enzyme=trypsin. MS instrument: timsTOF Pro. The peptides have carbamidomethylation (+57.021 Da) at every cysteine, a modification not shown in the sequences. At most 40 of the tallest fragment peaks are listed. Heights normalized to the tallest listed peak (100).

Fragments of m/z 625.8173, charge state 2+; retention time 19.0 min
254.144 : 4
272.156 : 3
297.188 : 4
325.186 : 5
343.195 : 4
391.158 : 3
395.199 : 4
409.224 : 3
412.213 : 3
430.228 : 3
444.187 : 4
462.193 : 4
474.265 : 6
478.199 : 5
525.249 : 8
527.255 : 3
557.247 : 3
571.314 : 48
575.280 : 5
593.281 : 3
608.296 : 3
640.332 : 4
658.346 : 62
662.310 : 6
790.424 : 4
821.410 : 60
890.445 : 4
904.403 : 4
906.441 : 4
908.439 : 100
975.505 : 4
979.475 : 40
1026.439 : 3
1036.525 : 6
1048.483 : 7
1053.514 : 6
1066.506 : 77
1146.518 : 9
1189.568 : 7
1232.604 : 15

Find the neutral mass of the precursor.
1249.620 Da, obtained as 2 × (m/z − 1.00728).

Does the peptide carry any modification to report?
The answer is no.

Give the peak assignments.
* 474.265 = y4+
* 571.314 = y5+
* 658.346 = y6+
* 821.410 = y7+
* 908.439 = y8+
* 979.475 = y9+
* 1066.506 = y10+
* 272.156 = b3+
* 343.195 = b4+
* 430.228 = b5+
* 640.332 = y6-H2O+
* 525.249 = y10-NH3++
* 325.186 = b4-H2O+
* 412.213 = b5-H2O+
* 575.280 = b6-H2O+
* 662.310 = b7-H2O+

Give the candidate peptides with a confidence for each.
1) ALSASYSPGLER (confident)